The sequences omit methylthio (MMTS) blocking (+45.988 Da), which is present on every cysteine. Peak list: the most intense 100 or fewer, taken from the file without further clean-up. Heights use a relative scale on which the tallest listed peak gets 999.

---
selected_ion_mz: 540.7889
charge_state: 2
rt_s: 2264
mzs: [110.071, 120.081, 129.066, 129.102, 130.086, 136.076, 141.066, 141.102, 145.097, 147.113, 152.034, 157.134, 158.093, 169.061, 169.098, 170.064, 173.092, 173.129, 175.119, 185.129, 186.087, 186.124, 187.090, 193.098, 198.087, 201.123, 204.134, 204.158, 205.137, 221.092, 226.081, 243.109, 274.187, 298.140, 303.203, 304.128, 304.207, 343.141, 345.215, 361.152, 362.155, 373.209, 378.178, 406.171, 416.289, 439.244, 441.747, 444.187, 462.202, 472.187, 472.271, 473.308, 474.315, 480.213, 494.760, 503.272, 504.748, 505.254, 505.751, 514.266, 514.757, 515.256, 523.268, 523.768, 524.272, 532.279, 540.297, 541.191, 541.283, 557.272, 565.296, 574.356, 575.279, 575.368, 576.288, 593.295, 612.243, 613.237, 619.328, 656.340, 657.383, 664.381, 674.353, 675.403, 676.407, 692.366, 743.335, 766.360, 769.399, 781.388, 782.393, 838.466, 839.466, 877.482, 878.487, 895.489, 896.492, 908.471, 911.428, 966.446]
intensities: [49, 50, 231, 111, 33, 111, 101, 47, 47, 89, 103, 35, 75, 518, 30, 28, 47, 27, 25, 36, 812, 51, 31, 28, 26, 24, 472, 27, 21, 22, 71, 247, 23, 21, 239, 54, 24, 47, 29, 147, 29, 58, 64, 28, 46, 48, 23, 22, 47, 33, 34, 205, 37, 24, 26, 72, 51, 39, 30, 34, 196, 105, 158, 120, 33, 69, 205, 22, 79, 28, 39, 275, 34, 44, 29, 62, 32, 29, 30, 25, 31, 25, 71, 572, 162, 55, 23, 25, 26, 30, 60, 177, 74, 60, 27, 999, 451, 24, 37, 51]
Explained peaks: y9 at 895.49, b2 at 186.09, y7 at 675.40, b2-NH3 at 169.06, y2 at 204.13, y9 M+1 at 896.49, y6 at 574.36, b3 at 243.11, y3 at 303.20, y5 at 473.31, y8 at 838.47, y7 M+1 at 676.41, y1-H2O at 129.10, imm(Y) at 136.08, y1 at 147.11, a2 at 158.09, y8 M+1 at 839.47, y10-H2O(2+) at 503.27, b3-NH3 at 226.08, prec-NH3(2+) at 532.28, a4 at 378.18, y9-H2O at 877.48, int TTGL at 373.21, y2-H2O at 186.12, y9-H2O(2+) at 439.24, y4 at 416.29, y5 M+1 at 474.32, y1-NH3 at 130.09, b2 M+1 at 187.09, b4 at 406.17, int GY-CO at 193.10, b2-NH3 M+1 at 170.06, y9-H2O M+1 at 878.49, y3 M+1 at 304.21, int GY at 221.09, y2 M+1 at 205.14
Proposed sequence: GQGYTTGLVGK - secure
Modifications: none
Elemental formula: C47H77N13O16
Calculated monoisotopic mass: 1079.5611 Da
Explained intensity: 66%
Taxon: Rattus norvegicus
Precursor neutral mass: 1079.563 Da
Residues the ladder does not order: G1-Q2

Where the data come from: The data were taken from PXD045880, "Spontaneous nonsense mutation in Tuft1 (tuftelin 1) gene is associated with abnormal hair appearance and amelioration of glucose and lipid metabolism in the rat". The sample material stems from Rattus norvegicus. Sample details: strain: BXH6 recombinant inbred; material: liver; genotype: Tuft1 nonsense mutant. Enzyme: trypsin. Mass spectrometer: Orbitrap Exploris 480. Fragmentation method: HCD.